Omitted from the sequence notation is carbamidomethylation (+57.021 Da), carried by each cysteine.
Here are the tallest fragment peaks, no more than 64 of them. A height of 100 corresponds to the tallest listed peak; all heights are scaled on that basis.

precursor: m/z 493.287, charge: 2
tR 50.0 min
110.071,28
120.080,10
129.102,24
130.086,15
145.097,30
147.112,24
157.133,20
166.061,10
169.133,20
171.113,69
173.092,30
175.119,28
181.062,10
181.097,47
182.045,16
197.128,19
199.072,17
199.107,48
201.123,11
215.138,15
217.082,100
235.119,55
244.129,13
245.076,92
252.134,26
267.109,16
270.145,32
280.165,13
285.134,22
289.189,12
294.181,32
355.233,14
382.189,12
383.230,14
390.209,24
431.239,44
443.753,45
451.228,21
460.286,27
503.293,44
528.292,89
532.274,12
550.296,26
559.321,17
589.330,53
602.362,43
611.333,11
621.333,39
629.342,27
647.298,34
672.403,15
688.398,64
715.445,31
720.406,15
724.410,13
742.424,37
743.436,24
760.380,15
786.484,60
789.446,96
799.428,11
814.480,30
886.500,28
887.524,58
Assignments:
- a2, 169.133
- y1, 175.119
- b2, 197.128
- b3-H2O, 280.165
- y8^2+, 443.753
- y4, 460.286
- y5, 589.330
- y6, 688.398
- y7, 789.446
- y8, 886.500
Peptide call: VPTVEAITR (confident, 99%)
Modified residues: none; Chemical formula: C43H76N12O14; Intensity explained: 20%; Backbone bonds with an ion: 6 of 8; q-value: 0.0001; Protein's organism: Cupriavidus metallidurans; Measured neutral mass: 984.559 Da
Likely interfering peptide: PTALVLGASR, 2+, precursor 492.79. Ions: b2 199.107, b3 270.145, b4 383.230, y4 390.209, y5 503.293, y6 602.362, y7 715.445, y8 786.484, y9 887.524

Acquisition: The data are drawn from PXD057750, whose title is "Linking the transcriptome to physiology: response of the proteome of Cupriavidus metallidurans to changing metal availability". The sample comes from Cupriavidus metallidurans CH34. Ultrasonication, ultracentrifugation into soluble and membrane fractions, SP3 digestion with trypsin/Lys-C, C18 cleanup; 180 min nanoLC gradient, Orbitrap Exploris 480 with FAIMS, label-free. Conditions of this sample: medium: Tris-buffered mineral salt medium with sodium gluconate. Proteolytic enzyme: trypsin. Acquisition: HCD on Orbitrap Exploris 480.